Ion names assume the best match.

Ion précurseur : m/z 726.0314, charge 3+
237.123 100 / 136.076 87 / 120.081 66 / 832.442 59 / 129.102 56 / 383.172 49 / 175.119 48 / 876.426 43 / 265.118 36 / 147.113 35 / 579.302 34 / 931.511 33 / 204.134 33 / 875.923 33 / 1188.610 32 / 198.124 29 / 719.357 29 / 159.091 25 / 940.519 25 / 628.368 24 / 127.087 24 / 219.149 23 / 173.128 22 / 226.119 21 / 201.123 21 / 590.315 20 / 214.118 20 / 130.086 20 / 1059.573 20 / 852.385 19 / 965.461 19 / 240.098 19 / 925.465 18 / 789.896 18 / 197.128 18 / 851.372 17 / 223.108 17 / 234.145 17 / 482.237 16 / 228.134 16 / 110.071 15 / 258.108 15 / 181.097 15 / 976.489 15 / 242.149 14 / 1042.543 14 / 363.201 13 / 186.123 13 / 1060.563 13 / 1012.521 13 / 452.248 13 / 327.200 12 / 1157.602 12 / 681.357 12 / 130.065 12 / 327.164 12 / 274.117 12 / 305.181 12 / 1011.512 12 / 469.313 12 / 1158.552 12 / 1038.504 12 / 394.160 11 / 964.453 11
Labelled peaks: y1 +K 147.113 | y2 +G 204.134 | y3 +T 305.181 | y4 +F 452.248 | y9 965.461 | y14++ 789.896 | y16++ +GD 875.923 | y17++ +V 925.465 | y19++ +AT 1011.512 | b2 +[Delta:H(2)C(2)]-QA 226.119 | b3 +T 327.164 | y1-H2O 129.102 | y1-NH3 130.086 | y2-H2O 186.123 | a1 127.087 | a2 198.124 | imm F 120.081 | y16++ isotope 876.426
Sequence: [Delta:H(2)C(2)]-QATVGDINTERPGMLDFTGK
P(correct): 85%
Modified residues: an acetaldehyde adduct on the N-terminus; Mass error: +4.3 ppm; Intensity explained: 30%; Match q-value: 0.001; Source protein: Acyl-CoA-binding protein (DBI, P07108); Neutral mass: 2175.072 Da; Order not shown by the fragments: G5-D6, I7-R11, P12-D16

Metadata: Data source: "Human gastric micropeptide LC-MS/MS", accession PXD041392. The sample was sourced from Homo sapiens. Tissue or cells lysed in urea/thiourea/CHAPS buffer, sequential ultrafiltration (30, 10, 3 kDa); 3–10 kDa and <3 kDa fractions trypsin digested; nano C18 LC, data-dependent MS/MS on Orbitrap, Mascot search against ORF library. Digest: trypsin. Spectra from Orbitrap Fusion Lumos, fragmentation method HCD.